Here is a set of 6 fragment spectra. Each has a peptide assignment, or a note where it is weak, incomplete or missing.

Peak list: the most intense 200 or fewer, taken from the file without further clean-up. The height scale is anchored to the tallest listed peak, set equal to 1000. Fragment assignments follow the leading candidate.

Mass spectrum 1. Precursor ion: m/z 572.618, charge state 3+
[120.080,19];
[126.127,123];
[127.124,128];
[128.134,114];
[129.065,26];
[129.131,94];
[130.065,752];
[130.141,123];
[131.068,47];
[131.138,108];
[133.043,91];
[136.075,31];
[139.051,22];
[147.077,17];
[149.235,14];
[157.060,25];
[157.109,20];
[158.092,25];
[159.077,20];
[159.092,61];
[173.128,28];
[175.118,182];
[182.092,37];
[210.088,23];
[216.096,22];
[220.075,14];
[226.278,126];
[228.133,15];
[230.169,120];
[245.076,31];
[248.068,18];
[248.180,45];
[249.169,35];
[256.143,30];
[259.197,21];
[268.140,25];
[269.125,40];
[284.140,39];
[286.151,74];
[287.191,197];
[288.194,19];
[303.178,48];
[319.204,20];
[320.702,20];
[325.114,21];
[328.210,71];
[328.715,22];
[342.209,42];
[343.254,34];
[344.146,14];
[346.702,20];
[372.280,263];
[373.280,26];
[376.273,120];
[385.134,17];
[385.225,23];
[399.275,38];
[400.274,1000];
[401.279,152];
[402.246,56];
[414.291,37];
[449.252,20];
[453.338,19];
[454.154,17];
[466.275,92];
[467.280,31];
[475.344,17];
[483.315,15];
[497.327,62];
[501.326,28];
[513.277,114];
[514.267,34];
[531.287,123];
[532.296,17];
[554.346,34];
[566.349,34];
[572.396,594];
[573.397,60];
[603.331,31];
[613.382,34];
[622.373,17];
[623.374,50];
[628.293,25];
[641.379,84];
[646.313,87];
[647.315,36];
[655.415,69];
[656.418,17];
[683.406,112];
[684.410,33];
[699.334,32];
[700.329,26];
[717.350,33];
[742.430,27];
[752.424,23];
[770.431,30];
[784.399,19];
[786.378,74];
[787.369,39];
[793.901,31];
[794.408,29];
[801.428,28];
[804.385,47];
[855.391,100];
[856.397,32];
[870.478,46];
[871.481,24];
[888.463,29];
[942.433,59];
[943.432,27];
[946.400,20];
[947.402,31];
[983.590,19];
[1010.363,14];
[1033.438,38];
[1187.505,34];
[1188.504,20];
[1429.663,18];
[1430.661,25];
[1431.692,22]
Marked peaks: 126.127 tag reporter, 127.124 tag reporter, 128.134 tag reporter, 129.131 tag reporter, 130.141 tag reporter, 131.138 tag reporter, 133.043 immonium C(cam), 157.109 y1-H2O, 158.092 y1-NH3, 159.092 immonium W, 175.118 y1, 220.075 internal-SC(+57.02)-CO, 228.133 internal-VQ, 230.169 intact tag, 245.076 internal-DE, 248.068 internal-SC(+57.02), 256.143 internal-PW-CO, 259.197 a1, 284.140 internal-PW, 286.151 y2-NH3, 287.191 b1, 288.194 b1 M+1, 303.178 y2, 344.146 internal-DEV, 372.280 a2, 373.280 a2 M+1, 385.134 internal-S(-18.01)ADE, 400.274 b2, 401.279 b2 M+1, 402.246 y3, 497.327 b3, 513.277 y4-H2O, 514.267 y4-NH3, 531.287 y4, 532.296 y4 M+1, 646.313 y5, 647.315 y5 M+1, 655.415 a4, 656.418 a4 M+1, 683.406 b4, 684.410 b4 M+1, 699.334 y6-H2O, 700.329 y6-NH3, 717.350 y6, 752.424 b5-H2O, 770.431 b5, 786.378 y7, 946.400 y8, 1033.438 y9, 1429.663 y12, 1430.661 y12 M+1
Proposed peptide: (+229.16)-GLPWSC(+57.02)S(-18.01)ADEVQR
Confidence: 0.60
Runners-up: (+229.16)-GLPWS(-18.01)C(+57.02)SADEVQR [0.30]
The fragments leave the site open.
Protein's organism: Homo sapiens
Precursor neutral mass: 1714.832 Da

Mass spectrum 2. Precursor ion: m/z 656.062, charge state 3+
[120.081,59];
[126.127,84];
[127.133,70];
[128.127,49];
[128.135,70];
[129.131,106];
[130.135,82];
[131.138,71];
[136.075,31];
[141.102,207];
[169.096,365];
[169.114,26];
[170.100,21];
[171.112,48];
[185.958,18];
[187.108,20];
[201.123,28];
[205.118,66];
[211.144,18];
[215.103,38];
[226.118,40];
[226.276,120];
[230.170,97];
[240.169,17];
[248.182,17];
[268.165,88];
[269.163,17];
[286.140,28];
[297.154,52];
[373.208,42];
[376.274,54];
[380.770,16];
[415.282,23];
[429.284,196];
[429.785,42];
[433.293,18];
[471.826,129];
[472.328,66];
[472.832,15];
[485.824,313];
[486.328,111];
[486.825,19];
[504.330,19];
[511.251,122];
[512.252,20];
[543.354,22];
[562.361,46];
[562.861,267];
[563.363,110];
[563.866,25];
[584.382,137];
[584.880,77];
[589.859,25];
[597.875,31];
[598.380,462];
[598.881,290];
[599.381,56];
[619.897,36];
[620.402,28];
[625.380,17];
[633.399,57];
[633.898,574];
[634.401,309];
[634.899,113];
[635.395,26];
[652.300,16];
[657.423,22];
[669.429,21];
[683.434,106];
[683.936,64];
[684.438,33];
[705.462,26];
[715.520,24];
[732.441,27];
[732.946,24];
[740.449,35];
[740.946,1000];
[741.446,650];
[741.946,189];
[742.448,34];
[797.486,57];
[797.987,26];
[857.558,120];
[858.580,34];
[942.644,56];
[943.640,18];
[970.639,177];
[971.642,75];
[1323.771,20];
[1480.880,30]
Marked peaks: 126.127 tag reporter, 127.133 tag reporter, 128.127 tag reporter, 128.135 tag reporter, 129.131 tag reporter, 130.135 tag reporter, 131.138 tag reporter, 141.102 internal-PA-CO, 169.096 internal-PA, 170.100 internal-PA M+1, 171.112 internal-AV, 187.108 y2-H2O, 205.118 y2, 211.144 internal-LP, 215.103 internal-VD, 226.118 internal-PGA, 230.170 intact tag, 268.165 internal-LPG, 286.140 internal-AVD, 297.154 internal-PGAA, 373.208 y4, 429.284 b4(2+), 429.785 b4(2+) M+1, 485.824 b5(2+), 486.328 b5(2+) M+1, 486.825 b5(2+) M+2, 511.251 internal-PGAAVD, 512.252 internal-PGAAVD M+1, 562.861 b7(2+), 563.363 b7(2+) M+1, 563.866 b7(2+) M+2, 598.380 b8(2+), 598.881 b8(2+) M+1, 599.381 b8(2+) M+2, 625.380 b9-NH3(2+), 633.898 b9(2+), 634.401 b9(2+) M+1, 634.899 b9(2+) M+2, 683.434 b10(2+), 683.936 b10(2+) M+1, 684.438 b10(2+) M+2, 715.520 a3, 740.946 b11(2+), 741.446 b11(2+) M+1, 741.946 b11(2+) M+2, 742.448 b11(2+) M+3, 797.486 b12(2+), 797.987 b12(2+) M+1, 857.558 b4, 942.644 a5, 943.640 a5 M+1, 970.639 b5, 971.642 b5 M+1, 1480.880 b11
Proposed peptide: (+229.16)-K(+229.16)GVNLPGAAVDLPAVS
Confidence: 0.99
Mods: a TMT 6/10/11-plex tag on the N-terminus and a TMT 6/10/11-plex tag on K1
Molecular formula: C83[13C]8H154N20[15N]2O25
Matched intensity: 84%
Protein's organism: Homo sapiens
Precursor neutral mass: 1965.164 Da
Order not fixed by the main ion series: K1-N4, P6-G7, P13-A14, V15-S16

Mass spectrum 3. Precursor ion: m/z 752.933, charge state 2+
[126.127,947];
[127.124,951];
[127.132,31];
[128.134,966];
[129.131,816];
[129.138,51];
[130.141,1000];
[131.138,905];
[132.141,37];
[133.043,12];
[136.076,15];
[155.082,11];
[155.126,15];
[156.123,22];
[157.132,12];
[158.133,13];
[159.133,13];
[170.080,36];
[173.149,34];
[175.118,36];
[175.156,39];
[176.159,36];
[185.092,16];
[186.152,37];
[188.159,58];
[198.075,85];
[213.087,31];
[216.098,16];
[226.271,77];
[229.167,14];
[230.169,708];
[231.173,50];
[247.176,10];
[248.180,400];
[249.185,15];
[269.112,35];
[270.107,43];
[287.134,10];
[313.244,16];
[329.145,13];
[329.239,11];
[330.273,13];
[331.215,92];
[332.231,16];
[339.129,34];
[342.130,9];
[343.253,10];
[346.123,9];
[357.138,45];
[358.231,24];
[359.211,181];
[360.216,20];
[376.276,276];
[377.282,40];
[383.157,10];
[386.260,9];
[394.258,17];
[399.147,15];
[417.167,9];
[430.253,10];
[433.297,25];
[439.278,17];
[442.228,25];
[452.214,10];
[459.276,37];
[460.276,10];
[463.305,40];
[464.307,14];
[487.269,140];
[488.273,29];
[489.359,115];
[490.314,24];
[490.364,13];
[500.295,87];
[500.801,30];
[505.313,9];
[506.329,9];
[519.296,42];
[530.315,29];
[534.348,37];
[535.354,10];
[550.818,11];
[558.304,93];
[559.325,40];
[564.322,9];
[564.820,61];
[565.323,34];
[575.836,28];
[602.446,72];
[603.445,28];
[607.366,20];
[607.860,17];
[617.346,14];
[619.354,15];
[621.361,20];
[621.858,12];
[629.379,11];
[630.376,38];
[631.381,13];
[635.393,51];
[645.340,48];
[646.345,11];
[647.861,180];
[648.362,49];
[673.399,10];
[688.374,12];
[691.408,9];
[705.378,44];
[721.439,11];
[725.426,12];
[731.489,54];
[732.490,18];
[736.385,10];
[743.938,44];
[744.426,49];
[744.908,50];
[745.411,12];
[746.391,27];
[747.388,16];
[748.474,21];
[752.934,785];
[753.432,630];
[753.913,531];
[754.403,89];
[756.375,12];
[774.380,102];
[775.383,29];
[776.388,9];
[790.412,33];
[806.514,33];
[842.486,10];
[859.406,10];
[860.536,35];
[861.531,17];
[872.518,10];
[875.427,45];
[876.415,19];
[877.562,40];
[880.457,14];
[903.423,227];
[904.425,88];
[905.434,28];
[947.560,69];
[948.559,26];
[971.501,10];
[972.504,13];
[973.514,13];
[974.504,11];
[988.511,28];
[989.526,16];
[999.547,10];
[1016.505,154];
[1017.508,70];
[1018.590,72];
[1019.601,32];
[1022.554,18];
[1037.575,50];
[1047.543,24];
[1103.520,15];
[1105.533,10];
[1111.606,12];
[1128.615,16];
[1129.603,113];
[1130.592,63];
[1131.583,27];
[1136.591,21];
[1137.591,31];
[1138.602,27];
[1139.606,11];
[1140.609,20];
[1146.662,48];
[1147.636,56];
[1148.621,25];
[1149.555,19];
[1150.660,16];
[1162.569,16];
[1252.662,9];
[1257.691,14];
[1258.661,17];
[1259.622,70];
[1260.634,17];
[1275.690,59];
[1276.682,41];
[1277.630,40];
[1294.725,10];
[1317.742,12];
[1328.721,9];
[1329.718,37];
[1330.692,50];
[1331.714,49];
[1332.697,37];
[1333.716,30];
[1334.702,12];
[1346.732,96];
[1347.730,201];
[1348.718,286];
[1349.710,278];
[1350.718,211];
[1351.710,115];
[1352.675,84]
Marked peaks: 126.127 tag reporter, 127.124 tag reporter, 127.132 tag reporter, 128.134 tag reporter, 129.131 tag reporter, 129.138 tag reporter, 130.141 tag reporter, 131.138 tag reporter, 132.141 tag reporter M+1, 230.169 intact tag, 231.173 intact tag M+1, 287.134 internal-QAS, 331.215 a1, 346.123 internal-SEE, 359.211 b1, 360.216 b1 M+1, 376.276 y1, 377.282 y1 M+1, 459.276 a2, 460.276 a2 M+1, 487.269 b2, 488.273 b2 M+1, 489.359 y2, 490.364 y2 M+1, 530.315 a3, 558.304 b3, 564.820 y8-H2O(2+), 565.323 y8-H2O(2+) M+1, 602.446 y3, 603.445 y3 M+1, 617.346 a4, 645.340 b4, 646.345 b4 M+1, 731.489 y4, 732.490 y4 M+1, 743.938 p-H2O(2+), 744.426 p-NH3(2+), 746.391 a5, 747.388 a5 M+1, 752.934 p(2+), 753.432 p(2+) M+1, 756.375 b5-H2O, 774.380 b5, 775.383 b5 M+1, 776.388 b5 M+2, 860.536 y5, 875.427 a6, 903.423 b6, 904.425 b6 M+1, 905.434 b6 M+2, 947.560 y6, 948.559 y6 M+1, 988.511 a7, 1016.505 b7, 1017.508 b7 M+1, 1018.590 y7, 1019.601 y7 M+1, 1129.603 b8, 1146.662 y8
Proposed peptide: (+229.16)-EQASEEILK(+229.16)
Confidence: 0.99
Mods: a TMT 6/10/11-plex tag on the N-terminus and a TMT 6/10/11-plex tag on K9
Molecular formula: C60[13C]8H115N13[15N]2O22
Matched intensity: 65%
Protein's organism: Homo sapiens
Precursor neutral mass: 1503.851 Da
Order not fixed by the main ion series: none

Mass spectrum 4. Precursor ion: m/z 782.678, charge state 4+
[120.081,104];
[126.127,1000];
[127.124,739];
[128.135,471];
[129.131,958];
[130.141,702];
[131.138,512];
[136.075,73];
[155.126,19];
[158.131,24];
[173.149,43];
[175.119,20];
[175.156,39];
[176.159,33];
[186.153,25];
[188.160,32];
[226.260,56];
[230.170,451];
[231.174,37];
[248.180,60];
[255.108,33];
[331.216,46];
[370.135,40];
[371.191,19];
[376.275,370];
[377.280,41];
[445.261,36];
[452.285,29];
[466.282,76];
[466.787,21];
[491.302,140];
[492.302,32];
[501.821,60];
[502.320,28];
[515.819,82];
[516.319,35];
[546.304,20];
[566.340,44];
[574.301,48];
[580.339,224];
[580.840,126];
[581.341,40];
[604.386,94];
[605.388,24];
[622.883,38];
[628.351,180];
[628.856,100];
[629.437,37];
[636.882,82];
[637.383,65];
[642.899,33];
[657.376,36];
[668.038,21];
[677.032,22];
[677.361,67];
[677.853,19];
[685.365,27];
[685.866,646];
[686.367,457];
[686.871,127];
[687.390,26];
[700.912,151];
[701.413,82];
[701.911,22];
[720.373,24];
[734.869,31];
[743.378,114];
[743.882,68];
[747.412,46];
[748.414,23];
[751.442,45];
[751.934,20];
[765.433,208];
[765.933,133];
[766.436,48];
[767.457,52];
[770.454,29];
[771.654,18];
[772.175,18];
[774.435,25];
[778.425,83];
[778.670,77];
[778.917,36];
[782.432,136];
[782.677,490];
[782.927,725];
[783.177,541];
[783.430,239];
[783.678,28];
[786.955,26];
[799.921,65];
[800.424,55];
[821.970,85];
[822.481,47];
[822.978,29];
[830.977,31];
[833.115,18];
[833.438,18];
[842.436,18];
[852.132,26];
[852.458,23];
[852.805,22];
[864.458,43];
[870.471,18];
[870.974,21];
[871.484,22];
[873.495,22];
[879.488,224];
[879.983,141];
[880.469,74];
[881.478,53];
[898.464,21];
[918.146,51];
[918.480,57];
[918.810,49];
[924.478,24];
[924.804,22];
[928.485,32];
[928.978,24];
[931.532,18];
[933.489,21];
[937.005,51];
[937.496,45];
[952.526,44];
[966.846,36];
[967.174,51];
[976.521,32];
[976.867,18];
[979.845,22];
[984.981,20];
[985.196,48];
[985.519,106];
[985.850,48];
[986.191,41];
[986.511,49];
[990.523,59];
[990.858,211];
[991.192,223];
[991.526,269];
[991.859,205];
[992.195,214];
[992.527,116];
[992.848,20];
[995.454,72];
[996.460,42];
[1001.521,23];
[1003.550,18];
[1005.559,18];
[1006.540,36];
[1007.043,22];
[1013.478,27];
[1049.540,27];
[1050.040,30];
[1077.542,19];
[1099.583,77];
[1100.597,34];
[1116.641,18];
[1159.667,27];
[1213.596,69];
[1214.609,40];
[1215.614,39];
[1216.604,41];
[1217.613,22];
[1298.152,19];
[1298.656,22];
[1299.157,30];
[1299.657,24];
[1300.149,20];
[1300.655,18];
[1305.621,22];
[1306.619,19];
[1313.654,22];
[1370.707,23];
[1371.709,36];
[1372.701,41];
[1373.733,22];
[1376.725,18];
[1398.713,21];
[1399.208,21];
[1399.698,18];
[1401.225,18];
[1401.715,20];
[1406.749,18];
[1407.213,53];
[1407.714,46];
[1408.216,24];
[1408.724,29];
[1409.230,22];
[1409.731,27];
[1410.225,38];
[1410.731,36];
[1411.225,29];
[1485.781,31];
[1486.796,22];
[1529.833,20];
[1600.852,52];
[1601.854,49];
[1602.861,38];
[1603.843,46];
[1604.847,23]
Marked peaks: 120.081 immonium F, 126.127 tag reporter, 127.124 tag reporter, 128.135 tag reporter, 129.131 tag reporter, 130.141 tag reporter, 131.138 tag reporter, 136.075 immonium Y, 230.170 intact tag, 231.174 intact tag M+1, 331.216 b1, 371.191 internal-ELQ, 376.275 y1, 377.280 y1 M+1, 445.261 b2, 466.282 b4(2+), 466.787 b4(2+) M+1, 491.302 y2, 492.302 y2 M+1, 515.819 b5(2+), 516.319 b5(2+) M+1, 546.304 a3, 574.301 b3, 580.339 b6(2+), 580.840 b6(2+) M+1, 581.341 b6(2+) M+2, 604.386 y3, 605.388 y3 M+1, 628.351 y8(2+), 628.856 y8(2+) M+1, 636.882 b7(2+), 637.383 b7(2+) M+1, 677.032 b13(3+), 677.361 y9-NH3(2+), 685.866 y9(2+), 686.367 y9(2+) M+1, 686.871 y9(2+) M+2, 700.912 b8(2+), 701.413 b8(2+) M+1, 701.911 b8(2+) M+2, 734.869 y10-NH3(2+), 743.378 y10(2+), 743.882 y10(2+) M+1, 765.433 b9(2+), 765.933 b9(2+) M+1, 766.436 b9(2+) M+2, 767.457 y4, 778.425 p-NH3(4+), 778.670 p-NH3(4+) M+1, 778.917 p-NH3(4+) M+2, 782.677 p(4+), 782.927 p(4+) M+1, 783.177 p(4+) M+2, 783.430 p(4+) M+3, 799.921 y11(2+), 800.424 y11(2+) M+1, 821.970 b10(2+), 852.132 y17(3+), 864.458 y12(2+), 870.471 b11-H2O(2+), 870.974 b11-NH3(2+), 879.488 b11(2+), 879.983 b11(2+) M+1, 918.146 b19(3+), 918.480 b19(3+) M+1, 918.810 b19(3+) M+2, 928.485 y13(2+), 937.005 b12(2+), 952.526 y6, 1006.540 b13-NH3(2+), 1007.043 b13-NH3(2+) M+1, 1049.540 y15(2+), 1050.040 y15(2+) M+1, 1099.583 y7, 1159.667 b6, 1370.707 y9, 1371.709 y9 M+1, 1372.701 y9 M+2, 1376.725 b19(2+), 1529.833 b9
Proposed peptide: (+229.16)-TNEK(+229.16)VELQELN(+0.98)DRFANYIDK(+229.16)
Confidence: 0.99
Mods: a TMT 6/10/11-plex tag on the N-terminus, a TMT 6/10/11-plex tag on K4, deamidation on N11 and a TMT 6/10/11-plex tag on K20
Molecular formula: C130[13C]12H226N31[15N]3O44
Matched intensity: 72%
Protein's organism: Homo sapiens
Precursor neutral mass: 3126.683 Da
Order not fixed by the main ion series: A15-N16

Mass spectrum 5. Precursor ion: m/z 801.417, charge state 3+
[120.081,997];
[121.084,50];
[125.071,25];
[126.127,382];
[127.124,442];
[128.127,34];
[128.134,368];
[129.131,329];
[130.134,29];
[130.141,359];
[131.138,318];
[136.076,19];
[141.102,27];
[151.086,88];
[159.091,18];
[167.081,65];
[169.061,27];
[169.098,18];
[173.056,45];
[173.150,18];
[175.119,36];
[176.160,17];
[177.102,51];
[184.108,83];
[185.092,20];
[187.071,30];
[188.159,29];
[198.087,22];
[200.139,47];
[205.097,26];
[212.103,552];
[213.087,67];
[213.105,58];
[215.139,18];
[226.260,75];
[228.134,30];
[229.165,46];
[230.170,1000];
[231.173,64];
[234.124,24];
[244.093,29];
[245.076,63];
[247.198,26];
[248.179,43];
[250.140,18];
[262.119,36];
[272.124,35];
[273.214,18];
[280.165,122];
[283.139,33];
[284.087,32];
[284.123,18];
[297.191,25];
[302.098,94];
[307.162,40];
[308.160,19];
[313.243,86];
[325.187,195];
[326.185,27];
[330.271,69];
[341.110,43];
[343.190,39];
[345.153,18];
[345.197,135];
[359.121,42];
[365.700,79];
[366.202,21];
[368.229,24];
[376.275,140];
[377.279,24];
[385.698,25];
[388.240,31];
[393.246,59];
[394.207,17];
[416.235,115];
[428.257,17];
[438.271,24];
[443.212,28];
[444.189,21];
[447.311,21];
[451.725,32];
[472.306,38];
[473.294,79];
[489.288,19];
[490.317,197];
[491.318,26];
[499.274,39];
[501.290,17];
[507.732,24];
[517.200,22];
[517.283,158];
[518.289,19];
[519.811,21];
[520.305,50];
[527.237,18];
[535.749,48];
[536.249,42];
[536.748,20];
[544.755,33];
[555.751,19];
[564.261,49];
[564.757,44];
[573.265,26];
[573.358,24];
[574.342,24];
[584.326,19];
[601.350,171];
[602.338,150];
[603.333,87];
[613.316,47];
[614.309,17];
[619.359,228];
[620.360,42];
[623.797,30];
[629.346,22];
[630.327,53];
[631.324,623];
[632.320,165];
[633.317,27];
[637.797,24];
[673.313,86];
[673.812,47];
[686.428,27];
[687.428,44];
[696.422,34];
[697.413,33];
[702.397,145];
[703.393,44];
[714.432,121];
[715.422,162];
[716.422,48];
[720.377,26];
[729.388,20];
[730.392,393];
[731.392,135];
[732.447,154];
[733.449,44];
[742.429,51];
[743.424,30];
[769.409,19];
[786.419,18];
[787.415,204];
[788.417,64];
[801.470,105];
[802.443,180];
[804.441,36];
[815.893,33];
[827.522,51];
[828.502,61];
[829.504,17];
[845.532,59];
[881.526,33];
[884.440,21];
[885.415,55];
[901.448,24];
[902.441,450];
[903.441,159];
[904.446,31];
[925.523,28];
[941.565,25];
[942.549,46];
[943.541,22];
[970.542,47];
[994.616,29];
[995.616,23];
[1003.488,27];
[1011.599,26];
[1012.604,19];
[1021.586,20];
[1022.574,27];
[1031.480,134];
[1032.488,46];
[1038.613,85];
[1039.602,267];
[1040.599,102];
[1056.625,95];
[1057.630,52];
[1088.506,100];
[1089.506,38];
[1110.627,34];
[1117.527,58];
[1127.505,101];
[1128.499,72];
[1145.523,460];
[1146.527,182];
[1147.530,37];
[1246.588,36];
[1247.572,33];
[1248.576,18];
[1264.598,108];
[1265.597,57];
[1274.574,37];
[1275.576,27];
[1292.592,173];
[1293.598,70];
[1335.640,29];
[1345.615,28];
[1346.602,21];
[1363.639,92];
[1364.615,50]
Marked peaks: 120.081 immonium F, 121.084 immonium F M+1, 126.127 tag reporter, 127.124 tag reporter, 128.127 tag reporter, 128.134 tag reporter, 129.131 tag reporter, 130.134 tag reporter, 130.141 tag reporter, 131.138 tag reporter, 141.102 internal-AP-CO, 169.061 internal-EG-H2O, 169.098 internal-AP, 173.056 internal-GD, 177.102 internal-GF-CO, 187.071 internal-EG, 205.097 internal-GF, 230.170 intact tag, 231.173 intact tag M+1, 244.093 internal-EN, 245.076 internal-DE, 262.119 internal-GGF, 272.124 internal-VGD, 284.087 internal-GDE-H2O, 302.098 internal-GDE, 308.160 internal-PN(-17.03)I, 345.197 b1, 359.121 internal-GDEG, 376.275 y1, 377.279 y1 M+1, 388.240 a2, 416.235 b2, 472.306 y2-H2O, 473.294 y2-NH3, 489.288 a3, 490.317 y2, 491.318 y2 M+1, 499.274 b3-H2O, 517.283 b3, 518.289 b3 M+1, 520.305 y7(2+), 601.350 y3-H2O, 602.338 y3-NH3, 603.333 a4, 613.316 b4-H2O, 619.359 y3, 620.360 y3 M+1, 629.346 y9(2+), 631.324 b4, 702.397 a5, 714.432 y4-H2O, 715.422 y4-NH3, 716.422 y4-NH3 M+1, 730.392 b5, 731.392 b5 M+1, 732.447 y4, 733.449 y4 M+1, 769.409 b6-H2O, 787.415 b6, 788.417 b6 M+1, 827.522 y5-H2O, 828.502 y5-NH3, 829.504 y5-NH3 M+1, 845.532 y5, 884.440 b7-H2O, 885.415 b7-NH3, 902.441 b7, 903.441 b7 M+1, 904.446 b7 M+2, 925.523 y6-NH3, 942.549 y6, 1003.488 a8, 1021.586 y7-H2O, 1022.574 y7-NH3, 1031.480 b8, 1032.488 b8 M+1, 1039.602 y7, 1040.599 y7 M+1, 1088.506 b9, 1089.506 b9 M+1, 1110.627 y8, 1117.527 a10, 1127.505 b10-H2O, 1128.499 b10-H2O M+1, 1145.523 b10, 1146.527 b10 M+1, 1147.530 b10 M+2, 1264.598 a11, 1265.597 a11 M+1, 1274.574 b11-H2O, 1275.576 b11-H2O M+1, 1292.592 b11, 1293.598 b11 M+1, 1335.640 a12, 1345.615 b12-H2O, 1363.639 b12
Proposed peptide: (+229.16)-DATNVGDEGGFAPN(-17.03)ILENK(+229.16)
Confidence: 0.40
Runners-up: none of these [0.60]
Precursor neutral mass: 2401.229 Da

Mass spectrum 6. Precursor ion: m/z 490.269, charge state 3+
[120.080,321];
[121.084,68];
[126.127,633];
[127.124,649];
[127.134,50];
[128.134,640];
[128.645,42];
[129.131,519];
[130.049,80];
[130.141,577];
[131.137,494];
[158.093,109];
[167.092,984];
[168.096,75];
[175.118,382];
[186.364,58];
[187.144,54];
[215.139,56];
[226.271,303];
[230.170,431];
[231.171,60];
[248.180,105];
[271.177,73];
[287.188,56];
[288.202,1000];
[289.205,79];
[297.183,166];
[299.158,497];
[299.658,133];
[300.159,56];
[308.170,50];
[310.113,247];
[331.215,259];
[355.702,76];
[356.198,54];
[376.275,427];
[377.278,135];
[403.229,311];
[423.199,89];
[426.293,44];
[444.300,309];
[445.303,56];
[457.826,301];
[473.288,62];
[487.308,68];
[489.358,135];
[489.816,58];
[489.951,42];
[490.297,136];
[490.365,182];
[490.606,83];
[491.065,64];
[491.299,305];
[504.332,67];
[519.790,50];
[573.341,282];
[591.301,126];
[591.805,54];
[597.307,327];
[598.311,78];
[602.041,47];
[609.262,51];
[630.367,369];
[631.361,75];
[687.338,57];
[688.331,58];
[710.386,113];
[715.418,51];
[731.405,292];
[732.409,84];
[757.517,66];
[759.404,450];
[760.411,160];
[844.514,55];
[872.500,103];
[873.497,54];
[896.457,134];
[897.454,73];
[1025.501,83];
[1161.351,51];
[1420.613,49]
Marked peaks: 126.127 tag reporter, 127.124 tag reporter, 127.134 tag reporter, 128.134 tag reporter, 129.131 tag reporter, 130.141 tag reporter, 131.137 tag reporter, 158.093 y1-NH3, 175.118 y1, 230.170 intact tag, 231.171 intact tag M+1, 271.177 y2-NH3, 288.202 y2, 289.205 y2 M+1, 299.158 y4(2+), 299.658 y4(2+) M+1, 300.159 y4(2+) M+2, 308.170 internal-LH(+57.02), 310.113 internal-H(+57.02)D, 331.215 b1, 355.702 y5(2+), 403.229 y3, 423.199 internal-LH(+57.02)D, 426.293 b2-H2O, 444.300 b2, 445.303 b2 M+1, 573.341 b3, 591.301 b8(2+), 591.805 b8(2+) M+1, 597.307 y4, 598.311 y4 M+1, 630.367 b4, 710.386 y5, 759.404 b5, 760.411 b5 M+1, 872.500 b6, 873.497 b6 M+1, 896.457 y7, 897.454 y7 M+1, 1025.501 y8
Proposed peptide: (+229.16)-TLEGELH(+57.02)DLR
Confidence: 0.75
Runners-up: none of these [0.25]
Precursor neutral mass: 1467.785 Da

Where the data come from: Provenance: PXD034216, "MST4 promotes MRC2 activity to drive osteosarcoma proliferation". organism=Homo sapiens. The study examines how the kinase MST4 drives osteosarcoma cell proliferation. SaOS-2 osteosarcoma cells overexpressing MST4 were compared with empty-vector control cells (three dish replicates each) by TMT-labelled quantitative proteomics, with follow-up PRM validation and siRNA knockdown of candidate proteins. Sample conditions: strain: SaOS-2; material: osteosarcoma cells; tmt mix: MST4 overexpression and empty vector control, three replicates each. The enzyme used for digestion was trypsin. Instrument: Orbitrap Fusion (fragmentation by HCD).